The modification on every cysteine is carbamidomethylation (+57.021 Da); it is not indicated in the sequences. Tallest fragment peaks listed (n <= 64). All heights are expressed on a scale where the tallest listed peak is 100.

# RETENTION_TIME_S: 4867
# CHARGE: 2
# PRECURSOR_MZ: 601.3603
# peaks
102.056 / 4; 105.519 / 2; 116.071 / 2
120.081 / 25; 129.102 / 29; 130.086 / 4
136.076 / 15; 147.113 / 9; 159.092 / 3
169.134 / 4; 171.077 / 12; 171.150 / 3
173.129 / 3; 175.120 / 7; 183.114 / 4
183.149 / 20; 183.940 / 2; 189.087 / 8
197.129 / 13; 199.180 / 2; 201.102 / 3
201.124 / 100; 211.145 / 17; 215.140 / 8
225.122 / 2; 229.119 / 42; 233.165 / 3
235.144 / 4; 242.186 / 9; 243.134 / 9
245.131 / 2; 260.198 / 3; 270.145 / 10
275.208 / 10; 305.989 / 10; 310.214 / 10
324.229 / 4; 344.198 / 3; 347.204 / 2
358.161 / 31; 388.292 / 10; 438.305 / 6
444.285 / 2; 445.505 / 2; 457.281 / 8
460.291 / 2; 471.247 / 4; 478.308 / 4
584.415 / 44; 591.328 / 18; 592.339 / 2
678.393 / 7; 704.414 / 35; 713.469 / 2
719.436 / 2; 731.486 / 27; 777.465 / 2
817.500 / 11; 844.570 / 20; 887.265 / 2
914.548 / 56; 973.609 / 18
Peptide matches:
1. DLELFPVLKK, almost certain
Elemental formula: C58H96N12O15
Cleavages seen: 7 of 9
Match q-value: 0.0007
Measured neutral mass: 1200.706 Da
Residues the ladder does not order: D1-L2, P6-V7
Annotation: imm(E) = 102.056; imm(F) = 120.081; y1-H2O+ = 129.102; y1-NH3+ = 130.086; y1+ = 147.113; internal PV-CO = 169.134; internal PV = 197.129; a2+ = 201.124; internal LE-CO = 215.140; internal LE-H2O = 225.122; b2+ = 229.119; internal LK = 242.186; internal LE = 243.134; internal FP = 245.131; y2+ = 275.208; internal PVL = 310.214; internal FPV = 344.198; b3+ = 358.161; y3+ = 388.292; internal PVLK = 438.305; internal LFPV = 457.281; b4+ = 471.247; y8-H2O++ = 478.308; y5+ = 584.415; y6+ = 731.486; y7+ = 844.570; y8+ = 973.609
Likely co-fragmented peptide: STVPIIMLTAR [z=2] - y1+ = 175.120; b2+ = 189.087; y3+ = 347.204; y4+ = 460.291; y5+ = 591.328; y6+ = 704.414; y7+ = 817.500; y8+ = 914.548

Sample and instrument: The sample analysed here came from Clostridioides difficile 630. Sample conditions: strain: 630; material: spores; extract: total spore proteins, urea 8 M. For digestion, trypsin was used. Measured on Q Exactive HF (HCD).